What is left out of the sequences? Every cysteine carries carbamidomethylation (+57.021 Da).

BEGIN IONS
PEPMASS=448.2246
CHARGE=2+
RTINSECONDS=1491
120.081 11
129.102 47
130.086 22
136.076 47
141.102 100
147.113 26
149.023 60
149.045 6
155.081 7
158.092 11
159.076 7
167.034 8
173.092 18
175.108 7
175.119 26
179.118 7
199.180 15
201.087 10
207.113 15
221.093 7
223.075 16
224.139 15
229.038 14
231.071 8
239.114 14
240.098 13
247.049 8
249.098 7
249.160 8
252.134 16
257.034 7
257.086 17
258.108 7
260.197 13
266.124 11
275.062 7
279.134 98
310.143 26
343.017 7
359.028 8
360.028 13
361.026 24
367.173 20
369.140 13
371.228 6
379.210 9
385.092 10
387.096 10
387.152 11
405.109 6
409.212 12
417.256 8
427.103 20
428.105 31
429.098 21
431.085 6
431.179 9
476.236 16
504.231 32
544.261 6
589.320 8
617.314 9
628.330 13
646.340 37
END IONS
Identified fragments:
- y2 +PY, 279.134
- b2 +TH, 239.114
- b3 +Q, 367.173
- b4 +H, 504.231
- b5 +I, 617.314
- a4, 476.236
- a5, 589.320
- imm. Y, 136.076
Candidate peptides:
#1 THQHIPY (0.80)
#2 another sequence or form (0.20)
Measured neutral mass: 894.435 Da

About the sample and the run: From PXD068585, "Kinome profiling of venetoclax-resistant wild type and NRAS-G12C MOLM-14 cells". The sample derives from Homo sapiens. Experimental condition: strain: MOLM-14; material: cells; genotype: NRAS G12C; extract: multiplexed kinase inhibitor bead enrichment. Protease used: trypsin. The mass spectrometer used was Q Exactive HF, with HCD as the fragmentation method.